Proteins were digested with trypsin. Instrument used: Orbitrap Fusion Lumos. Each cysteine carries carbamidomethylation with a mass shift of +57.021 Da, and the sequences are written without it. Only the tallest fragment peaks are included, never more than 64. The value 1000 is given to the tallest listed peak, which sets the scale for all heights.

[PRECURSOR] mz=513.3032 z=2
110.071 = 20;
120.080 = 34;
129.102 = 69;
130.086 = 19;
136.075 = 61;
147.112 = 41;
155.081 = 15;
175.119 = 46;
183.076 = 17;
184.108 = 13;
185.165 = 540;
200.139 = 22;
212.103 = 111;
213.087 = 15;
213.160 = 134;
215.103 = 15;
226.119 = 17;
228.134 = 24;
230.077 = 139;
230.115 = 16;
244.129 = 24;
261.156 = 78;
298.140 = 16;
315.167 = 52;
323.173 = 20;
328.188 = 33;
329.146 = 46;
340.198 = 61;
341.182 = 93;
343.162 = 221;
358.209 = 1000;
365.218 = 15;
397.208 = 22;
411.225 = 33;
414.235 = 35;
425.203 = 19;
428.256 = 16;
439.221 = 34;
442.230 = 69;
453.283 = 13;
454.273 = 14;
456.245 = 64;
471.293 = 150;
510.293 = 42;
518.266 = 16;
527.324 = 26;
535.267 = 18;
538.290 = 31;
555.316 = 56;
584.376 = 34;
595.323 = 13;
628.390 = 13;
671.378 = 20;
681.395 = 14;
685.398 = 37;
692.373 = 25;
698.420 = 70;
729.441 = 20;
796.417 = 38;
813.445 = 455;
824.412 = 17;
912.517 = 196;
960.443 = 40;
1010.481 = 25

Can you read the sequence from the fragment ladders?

Charge 2+ and m/z 513.3032 put the neutral mass of the precursor at 1024.592 Da.

y ions in order from the C-terminus, measured from water plus a proton (19.018):
y1 147.112: +128.094 = K
y2 261.156: +114.044 = N
y3 358.209: +97.053 = P
y4 471.293: +113.084 = L/I
y5 584.376: +113.083 = L/I
y6 698.420: +114.044 = N
y7 813.445: +115.025 = D
y8 912.517: +99.072 = V
How far from the last y ion to MH+? 113.08 = L/I

b-ion ladder, read starting at the N-terminus, from a single proton (1.007):
b2 213.160: +212.153 = possibly L/I + V (order not shown)
b3 328.188: +115.028 = D
b4 442.230: +114.042 = N
b5 555.316: +113.086 = L/I

The peptide comes out as IVDNLLPNK, calculated mass 1024.592 Da. Telling L from I takes more than these masses.

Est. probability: 0.99
Peak labels: 358.209 is y3 | 185.165 is a2 | 813.445 is y7 | 343.162 is int DNL | 912.517 is y8 | 471.293 is y4 | 230.077 is int DN | 213.160 is b2 | 212.103 is int PN | 341.182 is y3-17 | 261.156 is y2 | 698.420 is y6 | 442.230 is b4 | 129.102 is y1-18 | 456.245 is int DNLL | 340.198 is y3-18 | 555.316 is b5 | 329.146 is int VDN | 147.112 is y1 | 796.417 is y7-17 | 414.235 is a4 | 584.376 is y5 | 328.188 is b3 | 538.290 is b5-17 | 228.134 is int NL | 244.129 is y2-17 | 200.139 is int NL-28 | 130.086 is y1-17 | 425.203 is b4-17 | 215.103 is int VD | 681.395 is y6-17 | 453.283 is y4-18 | 184.108 is int PN-28